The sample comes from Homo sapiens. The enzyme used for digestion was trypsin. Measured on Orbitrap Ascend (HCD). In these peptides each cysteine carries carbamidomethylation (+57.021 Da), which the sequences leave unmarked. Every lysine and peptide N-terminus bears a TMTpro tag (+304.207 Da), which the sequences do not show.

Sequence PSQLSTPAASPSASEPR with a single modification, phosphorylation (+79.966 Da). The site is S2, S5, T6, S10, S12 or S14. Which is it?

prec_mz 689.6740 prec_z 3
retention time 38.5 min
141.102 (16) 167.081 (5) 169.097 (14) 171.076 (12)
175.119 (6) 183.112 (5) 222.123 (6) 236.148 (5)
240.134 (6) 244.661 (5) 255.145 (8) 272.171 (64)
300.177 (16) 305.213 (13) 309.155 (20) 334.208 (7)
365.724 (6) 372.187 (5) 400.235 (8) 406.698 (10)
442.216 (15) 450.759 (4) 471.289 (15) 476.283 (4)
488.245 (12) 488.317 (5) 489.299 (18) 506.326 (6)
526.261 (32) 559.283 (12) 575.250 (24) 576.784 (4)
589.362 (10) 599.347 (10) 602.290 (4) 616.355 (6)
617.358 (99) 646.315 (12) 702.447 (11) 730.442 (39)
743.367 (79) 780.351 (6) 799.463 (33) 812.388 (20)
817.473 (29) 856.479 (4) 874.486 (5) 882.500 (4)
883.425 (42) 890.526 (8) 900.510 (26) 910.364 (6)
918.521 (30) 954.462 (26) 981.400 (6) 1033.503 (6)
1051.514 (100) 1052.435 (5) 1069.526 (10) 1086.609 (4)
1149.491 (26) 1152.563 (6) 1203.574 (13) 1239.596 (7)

A fit to y7++ at 372.187, y6 at 646.315 and y7 at 743.367 is obtained with S10 and not with S12. The ions y11++ at 575.250, b6 at 918.521 and y11 at 1149.491 fit S10 and not T6. ion(s): y4 at 488.245, y6 at 646.315 and y7 at 743.367 | fits: S10 | does not fit: S14. PSQLSTPAAS[Phospho]PSASEPR, with S10 as the site.

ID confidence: firm
Identified fragments: 175.119 (y1), 272.171 (y2), 488.245 (y4), 559.283 (y5), 646.315 (y6), 743.367 (y7), 372.187 (y7++), 910.364 (y8), 981.400 (y9), 1052.435 (y10), 1149.491 (y11), 575.250 (y11++), 489.299 (b2), 617.358 (b3), 730.442 (b4), 817.473 (b5), 918.521 (b6), 1086.609 (b8), 255.145 (y2-NH3), 812.388 (y8-H3PO4), 406.698 (y8-H3PO4++), 883.425 (y9-H3PO4), 442.216 (y9-H3PO4++), 954.462 (y10-H3PO4), 1051.514 (y11-H3PO4), 526.261 (y11-H3PO4++), 1152.563 (y12-H3PO4), 576.784 (y12-H3PO4++), 1239.596 (y13-H3PO4), 471.289 (b2-H2O), 599.347 (b3-H2O), 799.463 (b5-H2O), 900.510 (b6-H2O), 589.362 (a3), 702.447 (a4), 890.526 (a6), 141.102 (internal PA-CO), 169.097 (internal PA), 240.134 (internal PAA), 305.213 (tag ion)